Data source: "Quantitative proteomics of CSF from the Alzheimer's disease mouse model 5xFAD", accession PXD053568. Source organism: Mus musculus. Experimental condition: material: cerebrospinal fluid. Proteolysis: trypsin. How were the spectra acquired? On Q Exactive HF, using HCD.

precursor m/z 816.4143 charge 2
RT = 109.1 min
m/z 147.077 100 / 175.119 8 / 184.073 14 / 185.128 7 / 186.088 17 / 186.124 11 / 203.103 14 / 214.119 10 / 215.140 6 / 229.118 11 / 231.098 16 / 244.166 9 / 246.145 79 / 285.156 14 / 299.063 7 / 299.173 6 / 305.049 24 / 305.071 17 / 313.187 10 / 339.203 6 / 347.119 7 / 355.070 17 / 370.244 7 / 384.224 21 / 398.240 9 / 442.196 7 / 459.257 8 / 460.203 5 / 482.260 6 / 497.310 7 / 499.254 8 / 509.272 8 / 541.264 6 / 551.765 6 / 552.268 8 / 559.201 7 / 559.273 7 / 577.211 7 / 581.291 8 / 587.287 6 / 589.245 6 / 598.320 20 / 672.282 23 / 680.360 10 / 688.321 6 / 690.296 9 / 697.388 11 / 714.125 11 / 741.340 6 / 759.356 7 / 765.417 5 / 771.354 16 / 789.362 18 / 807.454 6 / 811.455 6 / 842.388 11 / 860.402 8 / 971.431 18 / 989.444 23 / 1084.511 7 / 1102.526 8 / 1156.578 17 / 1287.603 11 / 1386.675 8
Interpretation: TESGSDLVAEIANVVQ (99%)
Modifications: none
Molecular formula: C68H114N18O28
Calculated mass: 1630.8050 Da
Matched intensity: 62%
Bond coverage: 11 of 15
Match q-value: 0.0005
Species: Mus musculus
Neutral mass: 1630.814 Da
Residues whose order the peaks leave open: T1-E2, S3-D6
Assigned peaks: y1 = 147.08; int(IA) = 185.13; int(AN) = 186.09; int(NV-CO) = 186.12; a2 = 203.10; int(NV) = 214.12; y2-NH3 = 229.12; b2 = 231.10; y2 = 246.15; int(ANV) = 285.16; int(IAN) = 299.17; int(NVV) = 313.19; int(SGSD) = 347.12; int(ANVV) = 384.22; int(IANV) = 398.24; y4 = 459.26; b6-H2O = 559.20; b6 = 577.21; b7-H2O = 672.28; b7 = 690.30; b8-H2O = 771.35; b8 = 789.36; b9-H2O = 842.39; b9 = 860.40; b10-H2O = 971.43; b10 = 989.44; b11-H2O = 1084.51; b11 = 1102.53; b13 = 1287.60; b14 = 1386.68